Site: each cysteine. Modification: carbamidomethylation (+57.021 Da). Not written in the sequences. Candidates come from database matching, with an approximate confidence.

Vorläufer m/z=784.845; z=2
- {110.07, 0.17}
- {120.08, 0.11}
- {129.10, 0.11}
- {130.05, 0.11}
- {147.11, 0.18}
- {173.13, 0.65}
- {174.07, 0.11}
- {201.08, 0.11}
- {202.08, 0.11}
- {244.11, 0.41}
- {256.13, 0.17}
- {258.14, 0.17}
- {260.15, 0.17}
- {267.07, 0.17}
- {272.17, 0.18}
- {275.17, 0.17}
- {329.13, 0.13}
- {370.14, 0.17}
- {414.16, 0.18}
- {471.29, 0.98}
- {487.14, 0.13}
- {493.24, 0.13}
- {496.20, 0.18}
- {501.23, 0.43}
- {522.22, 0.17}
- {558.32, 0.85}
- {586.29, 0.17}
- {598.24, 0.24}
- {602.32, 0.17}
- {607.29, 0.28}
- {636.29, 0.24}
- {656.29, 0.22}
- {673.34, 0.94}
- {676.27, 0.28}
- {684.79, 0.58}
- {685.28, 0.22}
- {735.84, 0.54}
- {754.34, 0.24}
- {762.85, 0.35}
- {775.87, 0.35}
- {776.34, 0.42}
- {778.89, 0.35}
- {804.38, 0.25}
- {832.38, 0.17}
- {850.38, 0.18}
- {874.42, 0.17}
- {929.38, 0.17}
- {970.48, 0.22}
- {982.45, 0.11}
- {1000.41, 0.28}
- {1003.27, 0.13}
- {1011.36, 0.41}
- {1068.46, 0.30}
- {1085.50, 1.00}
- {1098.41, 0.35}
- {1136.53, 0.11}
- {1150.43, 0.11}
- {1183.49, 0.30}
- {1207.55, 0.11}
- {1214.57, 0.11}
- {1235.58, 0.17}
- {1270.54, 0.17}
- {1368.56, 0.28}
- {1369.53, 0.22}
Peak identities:
129.10,y_1-18
173.13,a_2
258.14,b_3
471.29,y_4
501.23,b_5
558.32,y_5
607.29,y_11-98^2
673.34,y_6
676.27,y_12-17^2
684.79,y_12^2
685.28,b_7-98
735.84,parent-98^2
776.34,parent-17^2
970.48,y_9-98
1000.41,b_10-98
1011.36,b_9
1068.46,y_9
1085.50,y_10-98
1098.41,b_10
1183.49,y_10
1368.56,y_12
Interpretation: SLGQDS[Phospho]DIDSPNLK, 99%
Modified residues: phosphorylation on S6 | Share of listed intensity explained: 55% | Cleavages seen: 7 of 13 | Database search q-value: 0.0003 | Neutral mass: 1567.675 Da | Order not shown by the fragments: S1-L2, S6-I8, P11-K14

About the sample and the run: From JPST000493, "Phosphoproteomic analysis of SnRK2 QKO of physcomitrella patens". Sample conditions: organism: Physcomitrella patens. Protease used: trypsin. Tandem mass spectra were obtained on TripleTOF 5600.